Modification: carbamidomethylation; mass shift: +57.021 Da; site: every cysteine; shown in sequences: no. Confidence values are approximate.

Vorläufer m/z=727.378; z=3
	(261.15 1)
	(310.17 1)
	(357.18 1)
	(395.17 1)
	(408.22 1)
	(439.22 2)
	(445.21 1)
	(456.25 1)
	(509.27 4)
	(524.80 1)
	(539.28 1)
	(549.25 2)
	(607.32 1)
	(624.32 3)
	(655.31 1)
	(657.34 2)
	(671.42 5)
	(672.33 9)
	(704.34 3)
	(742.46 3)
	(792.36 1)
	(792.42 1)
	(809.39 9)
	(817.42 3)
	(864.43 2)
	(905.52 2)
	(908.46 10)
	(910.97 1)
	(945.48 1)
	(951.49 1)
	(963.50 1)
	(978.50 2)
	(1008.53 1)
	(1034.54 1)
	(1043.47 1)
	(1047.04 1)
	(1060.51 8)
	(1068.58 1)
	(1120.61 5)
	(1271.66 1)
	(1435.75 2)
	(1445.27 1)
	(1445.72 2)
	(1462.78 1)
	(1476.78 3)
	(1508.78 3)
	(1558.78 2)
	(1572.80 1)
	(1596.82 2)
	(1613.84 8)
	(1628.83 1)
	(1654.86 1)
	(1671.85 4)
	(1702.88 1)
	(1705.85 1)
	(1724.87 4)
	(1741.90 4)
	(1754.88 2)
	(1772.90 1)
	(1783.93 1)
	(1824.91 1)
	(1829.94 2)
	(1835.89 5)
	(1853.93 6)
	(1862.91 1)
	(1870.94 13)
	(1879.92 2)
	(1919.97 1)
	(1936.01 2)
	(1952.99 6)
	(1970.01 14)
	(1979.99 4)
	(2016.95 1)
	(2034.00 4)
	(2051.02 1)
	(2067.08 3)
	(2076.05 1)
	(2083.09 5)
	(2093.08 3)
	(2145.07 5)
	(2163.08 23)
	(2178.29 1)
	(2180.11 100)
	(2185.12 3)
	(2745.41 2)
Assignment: N[Ammonia-loss]LVEQHIQDIVVHYTFNK - low; else NLVEQ[Ammonia-loss]HIQDIVVHYTFNK - very low
These differ only in where the modification sits.
Neutral mass: 2179.112 Da
Ions assigned, taking the likeliest candidate:
m/z 261.15: y2
m/z 408.22: y3
m/z 509.27: y4
m/z 672.33: y5
m/z 809.39: y6
m/z 908.46: y7
m/z 1120.61: y9
m/z 1476.78: y12
m/z 1613.84: y13
m/z 1741.90: y14
m/z 1870.94: y15
m/z 624.32: y15^3
m/z 1970.01: y16
m/z 657.34: y16^3
m/z 2083.09: y17
m/z 310.17: b3
m/z 439.22: b4
m/z 704.34: b6
m/z 817.42: b7
m/z 945.48: b8
m/z 1060.51: b9
m/z 1508.78: b13
m/z 1671.85: b14
m/z 1772.90: b15
m/z 1919.97: b16
m/z 2034.00: b17
m/z 655.31: y5-17
m/z 792.36: y6-17
m/z 1596.82: y13-17
m/z 1724.87: y14-17
m/z 1853.93: y15-17
m/z 1952.99: y16-17
m/z 1043.47: b9-17
m/z 1754.88: b15-18
m/z 2016.95: b17-17
m/z 2180.11: parent
m/z 357.18: VEQ internal
m/z 395.17: EQH internal
m/z 456.25: QDIV internal

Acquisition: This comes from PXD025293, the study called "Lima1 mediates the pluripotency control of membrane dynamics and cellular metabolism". Taxon: Mus musculus. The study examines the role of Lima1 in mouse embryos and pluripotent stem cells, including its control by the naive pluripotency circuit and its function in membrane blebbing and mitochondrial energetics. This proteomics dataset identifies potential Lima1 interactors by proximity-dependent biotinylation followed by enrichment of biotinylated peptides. Recorded for this sample: treatment: proximity-dependent biotinylation of Lima1 interactors; extract: anti-biotin antibody enrichment of biotinylated peptides. Cleavage enzyme: trypsin. MS instrument: timsTOF Pro. Charge deconvolution was applied to those fragments whose charge was readable.